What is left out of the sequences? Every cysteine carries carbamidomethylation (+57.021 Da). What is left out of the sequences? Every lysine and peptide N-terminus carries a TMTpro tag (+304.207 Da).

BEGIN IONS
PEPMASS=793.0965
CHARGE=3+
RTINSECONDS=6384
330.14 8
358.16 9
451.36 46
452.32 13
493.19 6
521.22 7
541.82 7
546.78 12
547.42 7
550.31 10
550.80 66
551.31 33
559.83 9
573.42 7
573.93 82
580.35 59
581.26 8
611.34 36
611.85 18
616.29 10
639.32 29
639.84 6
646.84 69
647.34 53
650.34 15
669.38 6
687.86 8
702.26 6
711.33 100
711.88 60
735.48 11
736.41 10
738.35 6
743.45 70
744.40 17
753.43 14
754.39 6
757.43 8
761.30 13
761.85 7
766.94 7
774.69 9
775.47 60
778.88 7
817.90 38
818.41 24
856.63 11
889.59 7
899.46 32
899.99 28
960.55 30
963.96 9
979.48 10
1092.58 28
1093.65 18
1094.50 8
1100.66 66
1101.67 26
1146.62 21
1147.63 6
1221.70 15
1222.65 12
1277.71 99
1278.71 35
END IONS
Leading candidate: ILDQADWMPFLYEK
ID confidence: 99%
Modifications: only the fixed ones | Chemical formula: C100[13C]14H171N19[15N]4O29S | Mass error: -0.3 ppm | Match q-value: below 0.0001 | From protein: Oligopeptide ABC transporter, periplasmic oligopeptide-binding protein OppA (KY5_5630, A0A291QGG7) | Location: 540-553 | Measured neutral mass: 2376.268 Da
Peaks accounted for: 451.36 y1+ +K; 580.35 y2+ +E; 743.45 y3+ +Y; 856.63 y4+ +L; 1100.66 y6+ +PF; 550.80 y6++; 616.29 y7++ +M; 766.94 y9++ +DW; 960.55 b6+; 1146.62 b7+ +W; 573.93 b7++; 1277.71 b8+ +M; 639.32 b8++; 687.86 b9++ +P; 761.30 b10++ +F; 817.90 b11++ +L; 899.46 b12++ +Y; 963.96 b13++ +E; 757.43 b4-NH3+; 452.32 y1+ iso1; 581.26 y2+ iso1; 744.40 y3+ iso1; 1101.67 y6+ iso1; 1147.63 b7+ iso1; 1278.71 b8+ iso1

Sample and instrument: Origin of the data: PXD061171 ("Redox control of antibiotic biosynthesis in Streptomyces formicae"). Origin (species): Streptomyces formicae. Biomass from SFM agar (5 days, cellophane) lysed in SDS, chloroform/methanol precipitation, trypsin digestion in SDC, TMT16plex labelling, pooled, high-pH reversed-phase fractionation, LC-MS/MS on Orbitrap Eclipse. The sample: material: whole-cell biomass; medium: SFM agar; time: 5 days growth. Cleaved with trypsin. Measured on Orbitrap Eclipse (CID). The fragment scans are low resolution (about ±0.5 m/z).